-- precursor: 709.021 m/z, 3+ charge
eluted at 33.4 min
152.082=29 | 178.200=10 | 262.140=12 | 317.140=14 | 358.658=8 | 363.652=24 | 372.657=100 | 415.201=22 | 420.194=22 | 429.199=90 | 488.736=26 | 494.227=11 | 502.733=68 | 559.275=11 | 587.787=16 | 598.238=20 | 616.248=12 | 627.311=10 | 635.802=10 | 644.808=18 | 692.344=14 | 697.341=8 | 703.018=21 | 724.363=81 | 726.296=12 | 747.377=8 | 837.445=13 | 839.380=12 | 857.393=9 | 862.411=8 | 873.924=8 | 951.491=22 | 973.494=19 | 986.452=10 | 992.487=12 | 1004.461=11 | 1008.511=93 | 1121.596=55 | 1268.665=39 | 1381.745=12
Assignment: [+42.0106]-HPDSHQLFIGNLPHEVDK (fairly high)
Mods: acetylation on the N-terminus; Chemical formula: C95H141N27O29; Calculated mass: 2124.0389 Da; Intensity explained: 87%; Bond coverage: 11 of 17; Neutral mass: 2124.041 Da; Residues whose order the peaks leave open: P2-H5, H14-V16, D17-K18
Assignments: 262.140 y2; 627.311 y5; 724.363 y6; 837.445 y7; 951.491 y8; 1008.511 y9; 1121.596 y10; 1268.665 y11; 1381.745 y12; 973.494 y17²⁺; 616.248 b5; 372.657 b6²⁺; 857.393 b7; 429.199 b7²⁺; 1004.461 b8; 502.733 b8²⁺; 559.275 b9²⁺; 587.787 b10²⁺; 644.808 b11²⁺; 598.238 b5-H2O; 726.296 b6-H2O; 363.652 b6-H2O²⁺; 839.380 b7-H2O; 420.194 b7-H2O²⁺; 986.452 b8-H2O; 635.802 b11-H2O²⁺; 692.344 b12-H2O²⁺; 873.924 b15-H2O²⁺; 152.082 a1; 703.018 parent-H2O³⁺

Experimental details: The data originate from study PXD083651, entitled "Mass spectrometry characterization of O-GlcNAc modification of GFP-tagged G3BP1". The study covers Homo sapiens and Rattus norvegicus. Digest: trypsin. Acquired on Orbitrap Fusion Lumos with HCD.